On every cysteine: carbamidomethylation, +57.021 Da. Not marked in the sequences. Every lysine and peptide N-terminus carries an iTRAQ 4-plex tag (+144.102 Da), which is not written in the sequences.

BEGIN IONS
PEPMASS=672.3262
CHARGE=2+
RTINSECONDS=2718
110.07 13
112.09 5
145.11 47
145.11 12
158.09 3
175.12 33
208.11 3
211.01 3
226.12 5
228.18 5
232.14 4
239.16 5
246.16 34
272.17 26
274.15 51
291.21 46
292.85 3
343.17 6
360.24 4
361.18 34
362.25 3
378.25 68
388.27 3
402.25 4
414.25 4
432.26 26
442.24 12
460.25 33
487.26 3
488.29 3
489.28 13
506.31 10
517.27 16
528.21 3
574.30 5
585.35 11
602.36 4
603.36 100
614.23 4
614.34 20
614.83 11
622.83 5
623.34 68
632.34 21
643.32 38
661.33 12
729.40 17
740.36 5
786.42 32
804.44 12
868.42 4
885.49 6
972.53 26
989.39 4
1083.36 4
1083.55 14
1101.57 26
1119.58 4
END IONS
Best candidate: ESVGGS[+79.9663]PQSK
Match probability: 99%
Mods: phosphorylation on S6
Theoretical neutral mass: 1342.6373 Da
Error: +0.4 ppm
Intensity explained: 72%
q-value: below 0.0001
Neutral mass: 1342.638 Da
Stretches of unproven order: none
Peak annotations: y(1) 291.21; y(2) 378.25; y(3) 506.31; y(4) 603.36; b(1) 274.15; b(2) 361.18; b(3) 460.25; b(4) 517.27; b(5) 574.30; y(2)-H2O 360.24; y(3)-H2O 488.29; y(3)-NH3 489.28; y(4)-H2O 585.35; y(6)-H3PO4 729.40; y(7)-H3PO4 786.42; y(8)-H3PO4 885.49; y(9)-H3PO4 972.53; b(2)-H2O 343.17; b(3)-H2O 442.24; b(6)-H3PO4 643.32; b(7)-H3PO4 740.36; b(8)-H3PO4 868.42; a(1) 246.16; a(3) 432.26; precursor-H3PO4^2 623.34; int. PQ 226.12; whole tag 145.11

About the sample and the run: The biological source of the sample is Mus musculus. The sample: material: primary astrocytes; extract: singly phosphorylated peptides; fraction: 2. The proteins were cleaved with trypsin. Spectra from Q Exactive.